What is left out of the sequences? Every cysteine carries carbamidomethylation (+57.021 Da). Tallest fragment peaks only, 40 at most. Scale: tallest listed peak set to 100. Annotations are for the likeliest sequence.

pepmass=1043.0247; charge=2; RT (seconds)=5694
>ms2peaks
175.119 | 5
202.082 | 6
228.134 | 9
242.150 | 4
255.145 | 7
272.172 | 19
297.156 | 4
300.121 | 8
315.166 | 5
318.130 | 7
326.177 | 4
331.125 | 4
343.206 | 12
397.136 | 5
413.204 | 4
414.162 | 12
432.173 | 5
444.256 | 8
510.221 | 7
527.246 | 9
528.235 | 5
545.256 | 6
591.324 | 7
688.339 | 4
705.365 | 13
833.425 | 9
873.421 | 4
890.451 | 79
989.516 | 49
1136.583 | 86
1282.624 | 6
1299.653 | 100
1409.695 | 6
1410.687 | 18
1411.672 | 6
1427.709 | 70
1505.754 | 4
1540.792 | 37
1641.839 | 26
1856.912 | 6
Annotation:
mz,ion
175.119,y1 +R
272.172,y2 +P
343.206,y3 +A
444.256,y4 +T
591.324,y5 +F
705.365,y6 +N
833.425,y7 +Q
890.451,y8 +G
989.516,y9 +V
1136.583,y10 +F
1299.653,y11 +Y
1427.709,y12 +Q
1540.792,y13 +L
1641.839,y14 +T
228.134,b2 +IN
315.166,b3 +S
545.256,b5 +ET
255.145,y2-NH3
688.339,y6-NH3
873.421,y8-NH3
1282.624,y11-NH3
1409.695,y12-H2O
1410.687,y12-NH3
297.156,b3-H2O
527.246,b5-H2O
528.235,b5-NH3
202.082,NS internal
242.150,LQ internal
300.121,SET-H2O internal
318.130,SET internal
331.125,NSE internal
432.173,NSET internal
Best match: INSETLQYFVGQNFTAPR
Probability: 99%
Runners-up: none
Formula: C94H141N25O29 | Calculated mass: 2084.0327 Da | Explained intensity: 93% | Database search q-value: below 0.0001 | Precursor neutral mass: 2084.035 Da | Residues whose order the peaks leave open: I1-N2

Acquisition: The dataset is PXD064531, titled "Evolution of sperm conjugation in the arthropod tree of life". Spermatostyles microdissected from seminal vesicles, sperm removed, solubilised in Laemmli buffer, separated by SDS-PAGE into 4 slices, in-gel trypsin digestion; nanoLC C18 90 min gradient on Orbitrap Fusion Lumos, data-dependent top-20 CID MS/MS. The sample: organism: Cuerna striata; material: spermatostyles (pooled from several males); extract: SDS-PAGE gel slice, in-gel tryptic digest; fraction: gel slice 2. Proteolysis: trypsin. Mass spectrometer: Orbitrap Fusion Lumos.